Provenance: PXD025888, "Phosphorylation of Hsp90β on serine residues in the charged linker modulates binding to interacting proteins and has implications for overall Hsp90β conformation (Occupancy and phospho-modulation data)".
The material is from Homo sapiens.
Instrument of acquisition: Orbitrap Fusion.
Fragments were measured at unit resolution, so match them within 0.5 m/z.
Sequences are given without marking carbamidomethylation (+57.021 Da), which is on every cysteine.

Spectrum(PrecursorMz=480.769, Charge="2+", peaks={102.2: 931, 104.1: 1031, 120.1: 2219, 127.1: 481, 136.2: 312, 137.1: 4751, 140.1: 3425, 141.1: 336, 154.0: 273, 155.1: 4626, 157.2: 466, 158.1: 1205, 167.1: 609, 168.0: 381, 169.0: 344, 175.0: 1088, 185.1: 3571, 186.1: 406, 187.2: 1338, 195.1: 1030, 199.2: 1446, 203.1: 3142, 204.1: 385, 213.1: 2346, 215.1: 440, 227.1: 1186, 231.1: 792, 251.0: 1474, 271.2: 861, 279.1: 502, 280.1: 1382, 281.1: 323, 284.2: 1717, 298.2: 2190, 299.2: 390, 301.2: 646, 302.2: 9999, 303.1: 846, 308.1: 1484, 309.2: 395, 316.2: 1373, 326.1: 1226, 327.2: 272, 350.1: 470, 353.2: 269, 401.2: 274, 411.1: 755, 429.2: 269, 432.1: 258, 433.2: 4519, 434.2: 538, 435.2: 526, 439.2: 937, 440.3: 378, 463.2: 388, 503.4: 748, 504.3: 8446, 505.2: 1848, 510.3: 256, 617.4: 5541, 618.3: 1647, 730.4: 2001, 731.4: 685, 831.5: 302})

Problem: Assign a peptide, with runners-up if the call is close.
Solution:
- ETLLAMFK[Label:13C(6)15N(2)], 99%

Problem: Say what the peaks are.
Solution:
* 155.1 = y1
* 302.2 = y2
* 433.2 = y3
* 504.3 = y4
* 617.4 = y5
* 730.4 = y6
* 831.5 = y7
* 231.1 = b2
* 137.1 = y1-18
* 284.2 = y2-18
* 213.1 = b2-18
* 326.1 = b3-18
* 439.2 = b4-18
* 510.3 = b5-18
* 102.2 = a1
* 203.1 = a2
* 316.2 = a3
* 429.2 = a4
* 104.1 = immonium M
* 120.1 = immonium F
* 434.2 = y3 13C
* 440.3 = b4-18 13C
* 505.2 = y4 13C
* 618.3 = y5 13C
* 731.4 = y6 13C